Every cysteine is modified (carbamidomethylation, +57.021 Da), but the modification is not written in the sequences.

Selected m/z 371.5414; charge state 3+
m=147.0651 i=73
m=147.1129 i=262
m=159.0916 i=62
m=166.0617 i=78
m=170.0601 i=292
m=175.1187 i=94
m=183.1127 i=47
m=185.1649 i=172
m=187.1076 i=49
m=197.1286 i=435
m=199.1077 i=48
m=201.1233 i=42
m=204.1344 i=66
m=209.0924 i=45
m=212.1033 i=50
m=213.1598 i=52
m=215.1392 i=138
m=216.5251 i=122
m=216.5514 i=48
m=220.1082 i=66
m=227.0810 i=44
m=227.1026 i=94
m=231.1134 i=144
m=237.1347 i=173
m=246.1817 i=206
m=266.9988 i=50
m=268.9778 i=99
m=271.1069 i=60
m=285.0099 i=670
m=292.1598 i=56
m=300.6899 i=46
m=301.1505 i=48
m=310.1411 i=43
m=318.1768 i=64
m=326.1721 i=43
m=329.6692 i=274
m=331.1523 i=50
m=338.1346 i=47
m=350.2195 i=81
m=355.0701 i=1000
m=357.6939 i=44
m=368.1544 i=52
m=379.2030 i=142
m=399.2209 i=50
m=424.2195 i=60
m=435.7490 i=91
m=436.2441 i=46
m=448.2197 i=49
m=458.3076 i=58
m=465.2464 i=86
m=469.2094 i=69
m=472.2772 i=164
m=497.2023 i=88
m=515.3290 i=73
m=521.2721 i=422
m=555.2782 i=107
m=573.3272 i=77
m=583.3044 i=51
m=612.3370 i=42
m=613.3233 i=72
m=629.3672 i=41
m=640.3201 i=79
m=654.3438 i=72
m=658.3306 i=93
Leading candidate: EIIVHPNYK
Chance of being right: 0.99
Other candidates: none close
Mods: none; Monoisotopic mass: 1111.6026 Da; Matched intensity: 19%; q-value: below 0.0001; Protein: Plasma kallikrein (KLKB1, Q2KJ63); Protein's organism: Bos taurus; Neutral mass: 1111.602 Da; Order not fixed by the main ion series: E1-I2, N7-Y8
Identified fragments:
y1: 147.1129
a2: 215.1392
y5 2+: 329.6692
y6 2+: 379.2030
y3: 424.2195
y7 2+: 435.7490
y4: 521.2721
y5: 658.3306

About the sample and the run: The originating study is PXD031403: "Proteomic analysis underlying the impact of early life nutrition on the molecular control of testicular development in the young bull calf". The sample is from Bos taurus. Experimental condition: material: testes parenchyma. The digestion used trypsin. The peptide ions were fragmented by HCD; the mass spectrometer was Q Exactive.